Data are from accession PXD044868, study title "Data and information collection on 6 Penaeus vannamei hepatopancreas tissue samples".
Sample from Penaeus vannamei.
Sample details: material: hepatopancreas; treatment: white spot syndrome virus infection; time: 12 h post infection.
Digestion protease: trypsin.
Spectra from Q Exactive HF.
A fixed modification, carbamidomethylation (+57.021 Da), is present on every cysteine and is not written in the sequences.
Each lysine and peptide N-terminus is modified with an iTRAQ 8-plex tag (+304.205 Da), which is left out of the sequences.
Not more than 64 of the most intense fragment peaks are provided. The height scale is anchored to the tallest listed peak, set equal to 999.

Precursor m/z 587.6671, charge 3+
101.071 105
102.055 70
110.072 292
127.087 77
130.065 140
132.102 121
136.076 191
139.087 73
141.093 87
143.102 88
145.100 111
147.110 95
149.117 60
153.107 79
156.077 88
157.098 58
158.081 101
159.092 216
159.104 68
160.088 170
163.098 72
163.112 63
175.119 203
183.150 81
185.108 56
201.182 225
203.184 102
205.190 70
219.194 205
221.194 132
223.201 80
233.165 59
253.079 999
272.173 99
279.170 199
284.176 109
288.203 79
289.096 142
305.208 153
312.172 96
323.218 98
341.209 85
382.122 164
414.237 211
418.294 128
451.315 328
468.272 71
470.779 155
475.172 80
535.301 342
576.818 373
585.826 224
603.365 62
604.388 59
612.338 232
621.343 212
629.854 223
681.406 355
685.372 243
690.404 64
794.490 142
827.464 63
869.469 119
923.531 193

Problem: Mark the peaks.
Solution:
132.102,y1 +L
279.170,y2 +F
690.404,b4
827.464,b5 +H
414.237,b5 2+
470.779,b6 2+ +L
535.301,b7 2+ +E
585.826,b8 2+ +T
621.343,b9 2+ +A
685.372,b10 2+ +Q
923.531,b6-NH3
576.818,b8-H2O 2+
612.338,b9-H2O 2+
101.071,imm Q
102.055,imm E
110.072,imm H

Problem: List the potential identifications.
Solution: QGLSHLETAQIFL (confidence 99%)